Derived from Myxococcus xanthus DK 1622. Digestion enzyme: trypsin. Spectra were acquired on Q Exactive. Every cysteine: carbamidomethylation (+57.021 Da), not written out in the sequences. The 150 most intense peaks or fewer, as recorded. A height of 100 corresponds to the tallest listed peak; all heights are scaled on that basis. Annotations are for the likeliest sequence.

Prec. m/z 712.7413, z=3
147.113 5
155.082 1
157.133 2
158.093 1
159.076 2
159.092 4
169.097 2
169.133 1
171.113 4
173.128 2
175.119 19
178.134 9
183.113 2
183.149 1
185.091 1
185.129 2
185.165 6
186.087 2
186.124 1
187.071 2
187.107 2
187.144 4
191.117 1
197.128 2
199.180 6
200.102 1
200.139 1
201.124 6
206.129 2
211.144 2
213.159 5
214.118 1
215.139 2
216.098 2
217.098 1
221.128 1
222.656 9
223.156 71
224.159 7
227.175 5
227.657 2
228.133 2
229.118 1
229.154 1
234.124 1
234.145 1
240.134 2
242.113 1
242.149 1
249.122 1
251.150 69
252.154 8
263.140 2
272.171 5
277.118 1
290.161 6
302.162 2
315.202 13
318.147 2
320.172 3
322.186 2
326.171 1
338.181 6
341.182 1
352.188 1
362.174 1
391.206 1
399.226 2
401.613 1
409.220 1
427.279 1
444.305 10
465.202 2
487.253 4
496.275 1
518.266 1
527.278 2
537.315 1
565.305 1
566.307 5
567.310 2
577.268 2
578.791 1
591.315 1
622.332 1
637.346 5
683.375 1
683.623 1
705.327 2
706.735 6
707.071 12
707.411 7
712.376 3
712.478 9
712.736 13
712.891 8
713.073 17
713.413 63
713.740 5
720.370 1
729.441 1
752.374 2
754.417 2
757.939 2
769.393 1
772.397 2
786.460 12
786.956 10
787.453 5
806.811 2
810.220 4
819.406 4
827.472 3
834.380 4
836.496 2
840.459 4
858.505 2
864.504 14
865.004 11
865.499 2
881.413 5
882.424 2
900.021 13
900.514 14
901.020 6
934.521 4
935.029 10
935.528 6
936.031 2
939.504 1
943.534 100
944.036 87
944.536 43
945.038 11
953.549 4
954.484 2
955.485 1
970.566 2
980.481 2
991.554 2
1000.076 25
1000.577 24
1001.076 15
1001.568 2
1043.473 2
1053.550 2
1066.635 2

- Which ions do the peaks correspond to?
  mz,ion
175.119,y1 +R
444.305,y3 +LR
222.656,y3 2+
729.441,y6 +GLD
970.566,y8 +IQ
757.939,y13 2+
786.460,y14 2+ +G
864.504,y16 2+ +GV
900.021,y17 2+ +A
943.534,y18 2+ +S
1000.076,y19 2+ +L
251.150,b2 +HL
338.181,b3 +S
409.220,b4 +A
565.305,b6 +GV
622.332,b7 +G
769.393,b8 +F
954.484,b10 +AN
1053.550,b11 +V
527.278,b11 2+
158.093,y1-NH3
427.279,y3-NH3
840.459,y7-NH3
953.549,y8-NH3
1066.635,y9-NH3
827.472,y15-NH3 2+
934.521,y18-H2O 2+
935.029,y18-NH3 2+
991.554,y19-NH3 2+
320.172,b3-H2O
391.206,b4-H2O
518.266,b11-H2O 2+
223.156,a2
537.315,a6
706.735,p-H2O 3+
707.071,p-NH3 3+
712.736,p 3+
159.076,int SA
171.113,int GL
173.128,int LS-CO
183.113,int LS-H2O
185.165,int VI-CO
186.087,int AN
186.124,int NV-CO
199.180,int II-CO
201.124,int LS
213.159,int VI
214.118,int NV
216.098,int SAG
227.175,int II
228.133,int AGV
229.118,int LD
242.149,int IQ
399.226,int GLDL
224.159,a2 13C
252.154,b2 13C
707.411,p-NH3 3+ 13C
713.073,p 3+ 13C
786.956,y14 2+ 13C
787.453,y14 2+ 13C2
865.004,y16 2+ 13C
865.499,y16 2+ 13C2
900.514,y17 2+ 13C
901.020,y17 2+ 13C2
935.528,y18-NH3 2+ 13C
936.031,y18-NH3 2+ 13C2
944.036,y18 2+ 13C
944.536,y18 2+ 13C2
945.038,y18 2+ 13C3
955.485,b10 13C
1000.577,y19 2+ 13C
1001.076,y19 2+ 13C2

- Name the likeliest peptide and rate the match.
  HLSAGVGFANVIIQGLDLRR
Estimated probability: 99%

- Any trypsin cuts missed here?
  Number missed: 1, directly after R19.

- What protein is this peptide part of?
  Rossmann fold nucleotide-binding protein (MXAN_2885, Q1D8C7), residues 13 to 32.

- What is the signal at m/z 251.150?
  Ion: b2. m/z: 251.150. Corresponds to the first 2 residues (HL), charge 1+.